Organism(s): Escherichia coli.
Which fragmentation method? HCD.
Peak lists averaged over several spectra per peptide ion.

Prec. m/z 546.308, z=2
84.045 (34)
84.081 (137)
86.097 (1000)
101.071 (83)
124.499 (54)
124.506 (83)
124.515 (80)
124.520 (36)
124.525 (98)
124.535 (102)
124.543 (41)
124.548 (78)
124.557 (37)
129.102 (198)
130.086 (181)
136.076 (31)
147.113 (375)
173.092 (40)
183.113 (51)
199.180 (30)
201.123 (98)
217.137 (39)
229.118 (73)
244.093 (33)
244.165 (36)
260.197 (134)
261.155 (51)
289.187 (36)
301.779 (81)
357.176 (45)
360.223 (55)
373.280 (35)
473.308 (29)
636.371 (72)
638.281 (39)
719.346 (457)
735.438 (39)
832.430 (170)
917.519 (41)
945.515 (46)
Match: IDQVYLAAAK
Reliability: 99%
Theoretical neutral mass: 1090.6023 Da | Species: Escherichia coli | Stretches of unproven order: I1-D2
Annotation:
mz,ion
84.045,Q-NH3 immonium
84.081,K-NH3 immonium
86.097,L/I immonium
101.071,Q immonium
129.102,y(1)-H2O
130.086,y(1)-NH3
136.076,Y immonium
147.113,y(1)
201.123,a(2)
229.118,b(2)
244.093,internal-DQ
289.187,y(3)
357.176,b(3)
360.223,y(4)
473.308,y(5)
636.371,y(6)
735.438,y(7)